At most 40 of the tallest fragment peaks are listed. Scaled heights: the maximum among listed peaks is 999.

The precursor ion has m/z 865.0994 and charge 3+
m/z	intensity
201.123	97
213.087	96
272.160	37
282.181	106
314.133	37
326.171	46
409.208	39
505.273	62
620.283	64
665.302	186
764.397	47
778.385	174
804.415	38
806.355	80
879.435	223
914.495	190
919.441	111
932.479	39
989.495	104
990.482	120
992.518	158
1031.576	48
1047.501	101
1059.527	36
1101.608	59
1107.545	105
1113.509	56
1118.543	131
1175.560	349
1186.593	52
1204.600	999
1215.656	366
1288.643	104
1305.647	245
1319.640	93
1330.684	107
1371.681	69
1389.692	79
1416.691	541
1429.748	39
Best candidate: DAPAAGHWLAGAGITPDLTLC(cam)STAAR (prob. 99%)
Mods: carbamidomethylation on C21 | Molecular formula: C112H177N33O36S | Monoisotopic mass: 2592.2755 Da | Explained intensity: 64% | Cleavages seen: 15 of 25 | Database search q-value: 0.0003 | Observed mass: 2592.276 Da
Fragment annotation: {"internal PD": 213.087, "internal GIT": 272.160, "internal TPD": 314.133, "internal PDL": 326.171, "y5": 505.273, "b7": 620.283, "y6": 665.302, "y7": 778.385, "b8": 806.355, "y8": 879.435, "b9": 919.441, "b10": 990.482, "y9": 992.518, "b11": 1047.501, "y10": 1107.545, "b12": 1118.543, "b13": 1175.560, "y11-H2O": 1186.593, "y11": 1204.600, "b14": 1288.643, "y12": 1305.647, "b15-H2O": 1371.681, "b15": 1389.692}

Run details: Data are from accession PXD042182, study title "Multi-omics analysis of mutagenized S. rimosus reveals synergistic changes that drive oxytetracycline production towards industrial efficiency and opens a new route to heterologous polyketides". Sampled organism(s): Streptomyces rimosus subsp. rimosus. Conditions of this sample: material: cells. The enzyme used for digestion was trypsin. Data acquired on Q Exactive HF. Fragment m/z values are singly charged equivalents where a charge could be assigned, and as recorded otherwise.